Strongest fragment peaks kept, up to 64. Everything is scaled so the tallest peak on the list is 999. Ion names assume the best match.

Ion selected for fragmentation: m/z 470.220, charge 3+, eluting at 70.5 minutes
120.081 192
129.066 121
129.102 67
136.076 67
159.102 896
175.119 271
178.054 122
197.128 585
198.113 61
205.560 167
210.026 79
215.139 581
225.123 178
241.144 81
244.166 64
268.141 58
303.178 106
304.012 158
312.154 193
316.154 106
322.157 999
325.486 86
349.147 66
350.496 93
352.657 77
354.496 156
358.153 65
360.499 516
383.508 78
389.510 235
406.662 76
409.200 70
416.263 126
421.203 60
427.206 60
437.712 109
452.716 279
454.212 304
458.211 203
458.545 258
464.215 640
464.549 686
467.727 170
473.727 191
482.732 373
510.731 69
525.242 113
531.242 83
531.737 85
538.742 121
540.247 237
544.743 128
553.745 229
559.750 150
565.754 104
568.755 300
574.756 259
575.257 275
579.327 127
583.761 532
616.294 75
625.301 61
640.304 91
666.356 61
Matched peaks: none made
Ranked matches: no peptide assigned

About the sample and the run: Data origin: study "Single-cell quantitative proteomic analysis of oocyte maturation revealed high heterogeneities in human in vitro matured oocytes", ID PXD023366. The sample material stems from Homo sapiens. Sample conditions: material: oocyte (single cell); time: metaphase II; treatment: in vivo maturation. Proteins were digested with trypsin. Acquired on Q Exactive HF with HCD.